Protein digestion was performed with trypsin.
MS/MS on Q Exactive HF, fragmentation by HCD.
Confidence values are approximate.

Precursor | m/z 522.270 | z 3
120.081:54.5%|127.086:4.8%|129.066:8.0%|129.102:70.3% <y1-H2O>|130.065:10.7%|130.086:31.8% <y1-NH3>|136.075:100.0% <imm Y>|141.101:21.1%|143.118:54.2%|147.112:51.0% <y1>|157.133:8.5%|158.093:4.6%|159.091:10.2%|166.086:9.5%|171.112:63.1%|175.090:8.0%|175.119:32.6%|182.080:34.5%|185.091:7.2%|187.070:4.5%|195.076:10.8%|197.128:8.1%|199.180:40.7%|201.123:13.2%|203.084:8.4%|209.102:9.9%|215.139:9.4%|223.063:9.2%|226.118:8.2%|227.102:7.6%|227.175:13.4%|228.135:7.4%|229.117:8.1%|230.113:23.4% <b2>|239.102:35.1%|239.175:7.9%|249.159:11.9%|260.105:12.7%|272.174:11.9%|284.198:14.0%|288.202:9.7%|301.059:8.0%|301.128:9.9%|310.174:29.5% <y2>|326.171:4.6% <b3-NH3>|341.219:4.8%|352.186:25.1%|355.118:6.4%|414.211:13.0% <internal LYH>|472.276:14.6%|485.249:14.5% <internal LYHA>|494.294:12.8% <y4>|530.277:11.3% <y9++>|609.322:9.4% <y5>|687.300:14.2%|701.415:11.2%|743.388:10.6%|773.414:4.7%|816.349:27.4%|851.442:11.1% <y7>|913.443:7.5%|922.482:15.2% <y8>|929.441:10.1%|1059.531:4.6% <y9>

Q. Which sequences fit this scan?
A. TQLYHAEIDALYK
Confidence: 0.99

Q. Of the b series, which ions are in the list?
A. b2.

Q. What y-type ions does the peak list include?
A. y1, y2, y4, y5, y7, y8 and y9.